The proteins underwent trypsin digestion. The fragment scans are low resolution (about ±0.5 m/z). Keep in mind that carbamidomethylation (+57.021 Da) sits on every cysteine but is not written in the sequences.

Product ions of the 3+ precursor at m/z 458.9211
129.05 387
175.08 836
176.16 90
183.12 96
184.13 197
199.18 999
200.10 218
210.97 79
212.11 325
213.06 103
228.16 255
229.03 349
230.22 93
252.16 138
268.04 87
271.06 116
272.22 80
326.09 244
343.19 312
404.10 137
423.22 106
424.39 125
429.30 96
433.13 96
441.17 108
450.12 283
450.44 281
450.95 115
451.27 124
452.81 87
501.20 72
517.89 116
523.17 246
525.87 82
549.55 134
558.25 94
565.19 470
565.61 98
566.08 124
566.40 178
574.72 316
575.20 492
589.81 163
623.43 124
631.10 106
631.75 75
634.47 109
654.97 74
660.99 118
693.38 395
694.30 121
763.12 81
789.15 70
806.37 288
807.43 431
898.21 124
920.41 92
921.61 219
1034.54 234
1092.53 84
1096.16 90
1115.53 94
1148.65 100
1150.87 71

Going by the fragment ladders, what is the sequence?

With m/z 458.9211 and charge 3+, the precursor has a neutral mass of 1373.741 Da.

Start at 19.018 (water plus a proton) and follow the y series from the C-terminus:
y1 175.08: +156.06 = R
y3 450.12: +275.04 = possibly C(+57.02) + D, or F + K/Q, or K/Q + M(+15.99)
y4 565.19: +115.07 = D
y5 693.38: +128.19 = K/Q
y6 806.37: +112.99 = L/I
y7 920.41: +114.04 = N
y8 1034.54: +114.13 = N
y9 1148.65: +114.11 = N
Remaining mass between the last y ion and MH+: 226.10 = possibly E + P, or L/I + L/I

These singly charged ions give only part of the sequence: [gap 226.10]NNNL(K/Q)D[gap 275.04]R. L stands for leucine or isoleucine, which have the same mass.

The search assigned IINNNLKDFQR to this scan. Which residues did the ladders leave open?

The gap of 226.10 is II, calculated 226.168.
The gap of 275.04 is FQ, calculated 275.127.
Calculated mass 1373.742 Da; observed 1373.741 Da.

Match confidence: almost certain
Fragment annotation:
y1: 175.08
a2: 199.18
y6(2+): 404.10
y3-NH3: 433.13
y3: 450.12
y8(2+): 517.89
y4: 565.19
y9(2+): 575.20
y10(2+): 631.75
y5: 693.38
y5+i: 694.30
y6: 806.37
y7: 920.41
y8: 1034.54
y9: 1148.65